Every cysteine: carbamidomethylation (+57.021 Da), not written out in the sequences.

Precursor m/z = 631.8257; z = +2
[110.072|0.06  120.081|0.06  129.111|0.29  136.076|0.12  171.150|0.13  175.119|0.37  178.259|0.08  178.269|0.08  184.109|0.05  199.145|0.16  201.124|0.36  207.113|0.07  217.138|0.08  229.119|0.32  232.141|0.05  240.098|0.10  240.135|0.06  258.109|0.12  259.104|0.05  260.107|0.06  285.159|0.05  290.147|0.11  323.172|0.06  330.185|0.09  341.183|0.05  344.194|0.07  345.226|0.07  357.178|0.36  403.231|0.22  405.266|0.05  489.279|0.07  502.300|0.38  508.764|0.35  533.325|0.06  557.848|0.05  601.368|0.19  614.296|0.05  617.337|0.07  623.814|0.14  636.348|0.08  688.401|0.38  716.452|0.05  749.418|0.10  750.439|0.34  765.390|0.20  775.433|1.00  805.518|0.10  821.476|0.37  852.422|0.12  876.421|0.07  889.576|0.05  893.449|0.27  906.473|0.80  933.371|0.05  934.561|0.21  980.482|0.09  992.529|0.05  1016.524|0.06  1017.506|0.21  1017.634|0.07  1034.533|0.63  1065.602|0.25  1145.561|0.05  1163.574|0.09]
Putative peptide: VEQMSSVVLDR (prob. 0.99)
Molecular formula: C52H91N15O19S | Share of listed intensity explained: 59% | Protein: Cytochrome c oxidase assembly protein CtaG (ctaG, Q2KBM0) | Observed mass: 1261.637 Da
Peak assignments:
mz,ion
775.433,y7
906.473,y8
1034.533,y9
688.401,y6
502.300,y4
175.119,y1
201.124,a2
357.178,b3
508.764,y9-H2O^2
229.119,b2
403.231,y3
1017.506,y9-NH3
601.368,y5
199.145,int. VV
171.150,int. VV-CO
258.109,int. EQ
290.147,y2
240.098,int. EQ-H2O
1163.574,y10
1016.524,y9-H2O
260.107,int. QM
1145.561,y10-H2O

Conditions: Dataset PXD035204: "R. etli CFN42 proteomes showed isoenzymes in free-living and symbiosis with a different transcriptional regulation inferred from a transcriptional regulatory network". Source species: Rhizobium etli CFN 42. Sample conditions: strain: CFN42; material: free-living cells; setting: free-living culture; time: 6 h growth; medium: minimal medium with ammonium chloride and succinate. Peptides were generated by digestion with trypsin. Fragmentation was carried out by HCD, with LTQ as the instrument.